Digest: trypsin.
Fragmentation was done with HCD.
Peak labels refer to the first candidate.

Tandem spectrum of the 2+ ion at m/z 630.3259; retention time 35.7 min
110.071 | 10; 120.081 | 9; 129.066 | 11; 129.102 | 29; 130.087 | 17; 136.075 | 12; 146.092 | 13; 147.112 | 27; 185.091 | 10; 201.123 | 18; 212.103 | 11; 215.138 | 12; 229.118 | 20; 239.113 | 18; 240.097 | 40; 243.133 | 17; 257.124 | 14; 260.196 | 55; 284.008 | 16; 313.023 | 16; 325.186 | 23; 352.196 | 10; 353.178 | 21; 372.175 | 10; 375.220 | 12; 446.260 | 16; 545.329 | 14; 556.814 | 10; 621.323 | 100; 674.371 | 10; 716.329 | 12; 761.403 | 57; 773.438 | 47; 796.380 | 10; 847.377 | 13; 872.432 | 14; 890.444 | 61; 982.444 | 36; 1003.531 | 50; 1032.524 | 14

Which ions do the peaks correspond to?
mz,ion
129.10,y1-H2O
130.09,y1-NH3
147.11,y1
201.12,int EV-CO
215.14,int IE-CO
229.12,int EV
239.11,b2-H2O
240.10,b2-NH3
243.13,int IE
257.12,b2
260.20,y2
352.20,b3-H2O
353.18,b3-NH3
375.22,y3
446.26,y4
545.33,y5
621.32,precursor-H2O^2
674.37,y6
761.40,y7
796.38,b7-H2O
872.43,y8-H2O
890.44,y8
982.44,b9-H2O
1003.53,y9

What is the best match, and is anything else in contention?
{"QQIESEVAN(deam)LK": 0.99}

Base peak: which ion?
The ion precursor-H2O^2 gives the peak at m/z 621.323; it corresponds to the whole peptide after loss of water.

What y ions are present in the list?
y1, y2, y3, y4, y5, y6, y7, y8 and y9.

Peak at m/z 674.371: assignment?
m/z 674.371 represents y6, namely the last 6 residues (EVANLK), charge 1+.